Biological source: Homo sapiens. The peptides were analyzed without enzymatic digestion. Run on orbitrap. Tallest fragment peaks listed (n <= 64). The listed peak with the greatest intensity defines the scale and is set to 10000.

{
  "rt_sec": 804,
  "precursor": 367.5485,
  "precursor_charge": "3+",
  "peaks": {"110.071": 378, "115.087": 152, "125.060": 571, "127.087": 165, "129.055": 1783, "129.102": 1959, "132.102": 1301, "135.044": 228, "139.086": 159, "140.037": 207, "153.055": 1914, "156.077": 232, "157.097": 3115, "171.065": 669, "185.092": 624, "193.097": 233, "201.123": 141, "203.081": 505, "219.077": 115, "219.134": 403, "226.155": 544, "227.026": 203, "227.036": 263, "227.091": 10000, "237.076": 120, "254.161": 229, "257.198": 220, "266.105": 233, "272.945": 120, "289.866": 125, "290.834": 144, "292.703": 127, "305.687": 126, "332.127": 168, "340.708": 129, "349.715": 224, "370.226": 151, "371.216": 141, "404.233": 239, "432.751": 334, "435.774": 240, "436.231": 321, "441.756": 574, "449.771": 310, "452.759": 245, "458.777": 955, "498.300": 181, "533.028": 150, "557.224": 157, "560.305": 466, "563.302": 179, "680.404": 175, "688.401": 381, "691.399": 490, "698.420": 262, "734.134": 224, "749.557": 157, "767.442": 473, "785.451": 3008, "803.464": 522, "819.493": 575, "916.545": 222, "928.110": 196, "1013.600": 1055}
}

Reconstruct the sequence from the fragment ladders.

Given a precursor m/z of 367.5485 and a charge of 3+, the neutral mass equals 1099.624 Da.

y ions: C-terminus first, starting mass water plus a proton (19.018):
y1 132.102: +113.084 = L/I
y2 219.134: +87.032 = S
y 563.302: +344.168 = residues left unassigned
y 691.399: +128.097 = K
y 819.493: +128.094 = K
y 916.545: +97.052 = P
y 1013.600: +97.055 = P
Intact peptide (MH+) less the final y ion: 87.03 = S

So far the sequence reads SPPKK<344.168>SL, with masses in place of the unread parts. Any L could be I.

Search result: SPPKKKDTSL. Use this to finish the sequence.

KDT accounts for the 344.168 gap (calc. 344.170).
The whole peptide comes to 1099.624 Da, against 1099.624 measured.

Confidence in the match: 99%
Ions assigned:
132.102 y1
219.134 y2
563.302 y5
691.399 y6
819.493 y7
916.545 y8
458.777 y8^2+
1013.600 y9
185.092 b2
441.756 b8^2+
201.123 y2-18
449.771 y8-18^2+
498.300 y9-18^2+
432.751 b8-18^2+
157.097 a2
698.420 internal PKKKDT